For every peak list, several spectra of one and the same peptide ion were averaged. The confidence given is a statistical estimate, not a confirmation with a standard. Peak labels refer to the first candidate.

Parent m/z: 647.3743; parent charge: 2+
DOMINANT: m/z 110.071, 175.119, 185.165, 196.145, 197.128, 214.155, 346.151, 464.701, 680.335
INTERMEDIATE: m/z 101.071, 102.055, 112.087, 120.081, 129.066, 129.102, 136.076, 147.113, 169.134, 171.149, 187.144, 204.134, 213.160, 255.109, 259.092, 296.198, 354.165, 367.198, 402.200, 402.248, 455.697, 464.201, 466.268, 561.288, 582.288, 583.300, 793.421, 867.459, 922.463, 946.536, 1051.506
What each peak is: 129.102 -> y1-H2O, 136.076 -> Y immonium, 147.113 -> y1, 185.165 -> a2, 204.134 -> y2, 213.160 -> b2, 296.198 -> b3-H2O, 367.198 -> y3, 402.200 -> internal TSNV, 466.268 -> y4, 867.459 -> y8
Putative IDs:
#1 VLTITSNVVYGK (0.99)
Calculated mass: 1292.7340 Da
Intensity explained: 25%
Species: Escherichia coli
Order not fixed by the main ion series: V1-L2, T3-I4, T5-V8

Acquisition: The biological material was derived from Escherichia coli. MS/MS fragmentation: HCD.